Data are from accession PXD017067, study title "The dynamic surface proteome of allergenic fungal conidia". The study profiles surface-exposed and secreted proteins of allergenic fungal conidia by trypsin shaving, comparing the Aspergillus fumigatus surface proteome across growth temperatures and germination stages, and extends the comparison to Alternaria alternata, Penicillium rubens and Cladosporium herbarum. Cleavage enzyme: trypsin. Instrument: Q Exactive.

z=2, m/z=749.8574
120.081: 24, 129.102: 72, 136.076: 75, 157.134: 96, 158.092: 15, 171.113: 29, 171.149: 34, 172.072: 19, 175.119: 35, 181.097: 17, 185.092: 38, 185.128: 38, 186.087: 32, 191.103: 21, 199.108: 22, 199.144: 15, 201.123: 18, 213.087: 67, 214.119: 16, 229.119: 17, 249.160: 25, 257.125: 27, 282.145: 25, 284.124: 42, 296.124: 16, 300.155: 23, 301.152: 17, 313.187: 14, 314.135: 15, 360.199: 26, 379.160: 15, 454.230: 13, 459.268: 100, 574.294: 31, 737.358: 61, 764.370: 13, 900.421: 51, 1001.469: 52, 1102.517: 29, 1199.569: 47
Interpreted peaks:
175.119  y1
360.199  y3
459.268  y4
574.294  y5
737.358  y6
900.421  y7
1001.469  y8
1102.517  y9
1199.569  y10
185.128  b2
300.155  b3
158.092  y1-NH3
282.145  b3-H2O
157.134  a2
171.113  PT-CO internal
181.097  PT-H2O internal
185.092  DP-CO internal
186.087  GQ internal
199.108  PT internal
201.123  ID-CO internal
213.087  DP internal
229.119  ID internal
296.124  DPT-H2O internal
314.135  DPT internal
136.076  Imm-Y
Top candidate: AIDPTTYYDVGQR
Confidence: fairly high
Modifications: none
Calculated monoisotopic mass: 1497.7100 Da
Matched intensity: 73%
Cleavages seen: 10 of 12
Source protein: Transcription factor PacC (AA0117_g7174, A0A177DU84)